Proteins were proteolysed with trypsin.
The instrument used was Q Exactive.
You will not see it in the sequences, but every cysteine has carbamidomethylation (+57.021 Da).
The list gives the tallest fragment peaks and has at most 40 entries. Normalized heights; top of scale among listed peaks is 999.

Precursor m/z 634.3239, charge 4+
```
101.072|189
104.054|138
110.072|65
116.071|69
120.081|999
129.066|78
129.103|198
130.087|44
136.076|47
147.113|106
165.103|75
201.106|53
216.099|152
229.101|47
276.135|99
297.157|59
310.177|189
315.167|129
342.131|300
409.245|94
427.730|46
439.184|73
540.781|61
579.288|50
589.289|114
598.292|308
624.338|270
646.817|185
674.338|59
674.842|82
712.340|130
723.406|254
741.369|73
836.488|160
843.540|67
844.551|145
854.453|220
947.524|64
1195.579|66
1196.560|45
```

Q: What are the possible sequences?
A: KFAQEHLPEDPMFQLVSQVYK, probability 99%

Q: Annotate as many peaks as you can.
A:
  120.08 imm. F
  598.29 b10^2+
  342.13 int. PED
  624.34 y5
  723.41 y6
  854.45 b7
  129.10 y1-H2O
  310.18 y2
  101.07 imm. Q
  646.82 b11^2+
  836.49 y7
  216.10 int. SQ
  104.05 imm. M
  712.34 b12^2+
  315.17 int. VSQ
  589.29 b10-H2O^2+
  147.11 y1
  276.14 int. FQ
  409.25 y3
  165.10 b3-H2O^2+
  741.37 b6
  439.18 int. PEDP
  1195.58 b10
  110.07 imm. H
  947.52 y8-NH3
  540.78 b9^2+
  297.16 int. VSQ-H2O
  201.11 int. PM-CO
  136.08 imm. Y
  229.10 int. PM
  427.73 b7^2+
  130.09 y1-NH3

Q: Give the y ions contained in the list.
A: y1, y2, y3, y5, y6 and y7.